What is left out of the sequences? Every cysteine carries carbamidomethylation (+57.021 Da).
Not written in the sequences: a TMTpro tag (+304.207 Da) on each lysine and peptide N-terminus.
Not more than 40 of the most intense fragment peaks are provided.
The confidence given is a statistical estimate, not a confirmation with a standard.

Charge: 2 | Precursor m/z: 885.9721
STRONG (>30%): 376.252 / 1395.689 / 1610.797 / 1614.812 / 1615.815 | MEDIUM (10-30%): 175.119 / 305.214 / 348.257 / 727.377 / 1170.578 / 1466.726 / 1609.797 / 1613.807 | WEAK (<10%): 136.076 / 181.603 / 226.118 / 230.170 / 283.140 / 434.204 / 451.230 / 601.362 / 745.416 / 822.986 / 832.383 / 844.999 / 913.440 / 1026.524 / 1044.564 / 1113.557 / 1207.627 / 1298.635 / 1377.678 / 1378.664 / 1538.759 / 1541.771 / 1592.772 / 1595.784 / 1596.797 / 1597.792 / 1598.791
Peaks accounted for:
* 175.119 = y1
* 451.230 = y3
* 727.377 = y5
* 913.440 = y7
* 1026.524 = y8
* 1113.557 = y9
* 1170.578 = y10
* 1298.635 = y11
* 1395.689 = y12
* 376.252 = b1
* 601.362 = b3
* 745.416 = b5
* 1044.564 = b8
* 1207.627 = b9
* 434.204 = y3-NH3
* 1377.678 = y12-H2O
* 1378.664 = y12-NH3
* 348.257 = a1
* 226.118 = internal PQ
* 283.140 = internal PQG
* 136.076 = immonium Y
* 305.214 = tag ion
Leading candidate: APQGSLGEYLFER
Posterior probability: 99%
Molecular formula: C74[13C]7H124N18[15N]2O24
Calculated monoisotopic mass: 1769.9273 Da
Error: +1.3 ppm
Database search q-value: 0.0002
Observed mass: 1769.930 Da
Peptide ends: one end was not made by the enzyme
Stretches of unproven order: G7-E8, F11-E12

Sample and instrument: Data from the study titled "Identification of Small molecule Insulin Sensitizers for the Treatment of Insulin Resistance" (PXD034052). The sample was obtained from Mus musculus. The sample: multiplex: pooled TMTpro-16plex channels of mixed experimental conditions. Enzyme used for proteolysis: trypsin. The spectra come from Orbitrap Eclipse, and fragmentation was by HCD.